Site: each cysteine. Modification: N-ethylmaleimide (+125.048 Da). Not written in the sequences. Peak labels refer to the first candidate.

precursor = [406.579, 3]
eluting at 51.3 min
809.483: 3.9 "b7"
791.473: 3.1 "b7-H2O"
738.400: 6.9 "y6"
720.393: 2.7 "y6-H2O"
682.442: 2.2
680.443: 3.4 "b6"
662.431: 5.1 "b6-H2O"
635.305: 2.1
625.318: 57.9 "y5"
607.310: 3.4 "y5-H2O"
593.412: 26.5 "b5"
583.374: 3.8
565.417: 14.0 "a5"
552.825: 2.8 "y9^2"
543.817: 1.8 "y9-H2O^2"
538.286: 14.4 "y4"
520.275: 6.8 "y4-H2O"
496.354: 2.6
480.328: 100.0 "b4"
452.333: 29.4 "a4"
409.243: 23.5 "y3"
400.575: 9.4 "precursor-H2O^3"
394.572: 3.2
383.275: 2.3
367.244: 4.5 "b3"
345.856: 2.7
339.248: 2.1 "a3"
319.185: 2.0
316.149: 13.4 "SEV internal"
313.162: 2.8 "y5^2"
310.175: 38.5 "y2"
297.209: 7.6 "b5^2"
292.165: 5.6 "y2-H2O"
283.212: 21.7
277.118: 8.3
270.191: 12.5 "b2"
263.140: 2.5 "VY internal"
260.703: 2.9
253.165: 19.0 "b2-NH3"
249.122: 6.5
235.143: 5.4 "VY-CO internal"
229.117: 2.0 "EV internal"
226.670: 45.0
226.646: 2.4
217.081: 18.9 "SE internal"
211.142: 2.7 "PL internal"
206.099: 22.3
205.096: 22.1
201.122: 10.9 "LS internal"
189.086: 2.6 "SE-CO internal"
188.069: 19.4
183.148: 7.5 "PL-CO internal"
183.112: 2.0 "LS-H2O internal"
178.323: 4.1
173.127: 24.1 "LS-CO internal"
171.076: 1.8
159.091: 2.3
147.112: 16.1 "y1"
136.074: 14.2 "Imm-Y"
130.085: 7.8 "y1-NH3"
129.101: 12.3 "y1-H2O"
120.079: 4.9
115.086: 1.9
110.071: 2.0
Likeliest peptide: LRPLLSEVYK (confidence 99%)
Chemical formula: C57H96N14O15 | Intensity explained: 74% | Bond coverage: 9 of 9 | Precursor neutral mass: 1216.715 Da | Stretches of unproven order: none

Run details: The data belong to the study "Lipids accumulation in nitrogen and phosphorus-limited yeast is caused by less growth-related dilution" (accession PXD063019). The study's record names Yarrowia lipolytica and Rhodotorula toruloides. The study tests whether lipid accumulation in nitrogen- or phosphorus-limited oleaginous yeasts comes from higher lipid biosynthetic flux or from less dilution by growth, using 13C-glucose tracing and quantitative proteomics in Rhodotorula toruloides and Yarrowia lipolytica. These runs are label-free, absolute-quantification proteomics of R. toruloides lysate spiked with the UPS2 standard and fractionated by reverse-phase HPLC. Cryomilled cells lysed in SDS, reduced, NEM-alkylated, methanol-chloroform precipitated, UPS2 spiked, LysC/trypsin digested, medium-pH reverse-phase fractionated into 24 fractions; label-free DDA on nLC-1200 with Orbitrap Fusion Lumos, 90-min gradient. Experimental condition: strain: IFO0880; material: cells; method: label-free data-dependent acquisition, Orbitrap Fusion Lumos. The enzyme used for digestion was trypsin. Fragmentation method: HCD.